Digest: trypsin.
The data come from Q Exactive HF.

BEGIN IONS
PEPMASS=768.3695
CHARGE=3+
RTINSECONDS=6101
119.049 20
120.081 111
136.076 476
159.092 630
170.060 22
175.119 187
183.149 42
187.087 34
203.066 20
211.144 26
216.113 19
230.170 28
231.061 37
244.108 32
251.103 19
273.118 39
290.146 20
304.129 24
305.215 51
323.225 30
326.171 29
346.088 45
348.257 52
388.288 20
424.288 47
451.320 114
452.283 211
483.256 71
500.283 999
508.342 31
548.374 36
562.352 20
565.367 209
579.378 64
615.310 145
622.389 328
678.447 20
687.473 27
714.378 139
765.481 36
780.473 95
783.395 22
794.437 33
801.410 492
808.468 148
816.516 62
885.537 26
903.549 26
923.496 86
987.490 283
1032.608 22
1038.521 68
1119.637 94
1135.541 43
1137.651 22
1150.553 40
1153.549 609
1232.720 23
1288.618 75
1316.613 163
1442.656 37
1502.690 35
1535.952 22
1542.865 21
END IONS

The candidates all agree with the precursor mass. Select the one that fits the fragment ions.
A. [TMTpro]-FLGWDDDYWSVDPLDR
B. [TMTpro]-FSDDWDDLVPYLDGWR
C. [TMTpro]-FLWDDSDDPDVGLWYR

Answer: A

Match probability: 99%
Assigned peaks: 120.08 -> imm(F); 136.08 -> imm(Y); 159.09 -> imm(W); 175.12 -> y1; 183.15 -> int PL-CO; 203.07 -> int DD-CO; 211.14 -> int PL; 216.11 -> int GW-CO; 231.06 -> int DD; 244.11 -> int GW; 273.12 -> y2-NH3; 290.15 -> y2; 305.22 -> whole tag; 326.17 -> int DPL; 346.09 -> int DDD; 424.29 -> a1; 452.28 -> b1; 483.26 -> y4-NH3; 500.28 -> y4; 565.37 -> b2; 615.31 -> y5; 622.39 -> b3; 714.38 -> y6; 780.47 -> a4; 783.40 -> y7-H2O; 801.41 -> y7; 808.47 -> b4; 923.50 -> b5; 987.49 -> y8; 1038.52 -> b6; 1135.54 -> b7-H2O; 1150.55 -> y9; 1153.55 -> b7; 1288.62 -> a8; 1316.61 -> b8; 1502.69 -> b9